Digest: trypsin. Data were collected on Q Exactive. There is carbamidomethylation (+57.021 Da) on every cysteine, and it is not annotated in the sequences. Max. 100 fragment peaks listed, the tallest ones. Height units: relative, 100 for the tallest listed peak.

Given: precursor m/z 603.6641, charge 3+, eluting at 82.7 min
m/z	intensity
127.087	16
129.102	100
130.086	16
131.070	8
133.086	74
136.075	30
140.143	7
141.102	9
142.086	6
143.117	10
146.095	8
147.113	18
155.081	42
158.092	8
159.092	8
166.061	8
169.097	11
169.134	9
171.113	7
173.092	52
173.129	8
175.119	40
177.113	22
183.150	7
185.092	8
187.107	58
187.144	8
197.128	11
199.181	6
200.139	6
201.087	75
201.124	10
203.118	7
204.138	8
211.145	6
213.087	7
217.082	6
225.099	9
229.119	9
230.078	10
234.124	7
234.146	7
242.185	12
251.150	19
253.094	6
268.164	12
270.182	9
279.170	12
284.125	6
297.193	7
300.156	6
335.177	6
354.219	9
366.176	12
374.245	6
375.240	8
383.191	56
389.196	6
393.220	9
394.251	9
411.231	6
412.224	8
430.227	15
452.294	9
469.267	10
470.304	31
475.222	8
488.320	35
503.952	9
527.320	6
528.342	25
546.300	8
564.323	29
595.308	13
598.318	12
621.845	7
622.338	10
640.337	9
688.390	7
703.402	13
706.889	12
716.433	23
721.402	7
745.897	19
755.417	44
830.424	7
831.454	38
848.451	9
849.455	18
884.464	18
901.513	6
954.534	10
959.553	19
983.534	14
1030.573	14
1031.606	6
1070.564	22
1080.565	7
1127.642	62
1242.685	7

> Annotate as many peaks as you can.
y1 +R 175.119
y3 +TV 375.240
y4 +I 488.320
y6 +ID 716.433
y7 +D 831.454
y8 +K 959.553
y9 +A 1030.573
y10 +P 1127.642
y10++ 564.323
y11 +D 1242.685
y11++ 621.845
y13++ +GI 706.889
y14++ +P 755.417
b2 +AE 201.087
b3 +V 300.156
y1-NH3 158.092
y4-H2O 470.304
b12-NH3++ 595.308
a2 173.092
internal PGI 268.164
internal DPA 284.125
internal PAK 297.193
internal EVPG 383.191

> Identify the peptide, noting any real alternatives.
AEVPGIDPAKDIDITVR
Chance of being right: 99%
Alternatives: none